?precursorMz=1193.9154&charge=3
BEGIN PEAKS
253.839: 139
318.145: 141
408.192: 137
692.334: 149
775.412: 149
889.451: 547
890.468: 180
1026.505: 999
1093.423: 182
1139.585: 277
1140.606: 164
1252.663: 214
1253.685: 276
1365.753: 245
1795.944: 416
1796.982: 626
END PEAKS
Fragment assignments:
* 775.412 = y7
* 889.451 = y8
* 1026.505 = y9
* 1139.585 = y10
* 1252.663 = y11
* 1365.753 = y12
* 1093.423 = b10
* 318.145 = internal-PYG
* 408.192 = internal-PFY
* 692.334 = internal-PFYVNA
Top candidate: GTASNEEEM(ox)QPFYVNAPYGIILIHNGNLTNTR
ID confidence: 0.60
Other possibilities: none found

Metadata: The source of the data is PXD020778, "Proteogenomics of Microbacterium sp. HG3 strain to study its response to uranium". Source organism: Microbacterium sp. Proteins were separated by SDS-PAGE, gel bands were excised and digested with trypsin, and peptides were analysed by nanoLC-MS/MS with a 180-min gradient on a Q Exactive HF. Conditions of this sample: strain: HG3. Proteolysis: trypsin. The mass spectrometer was Q Exactive HF.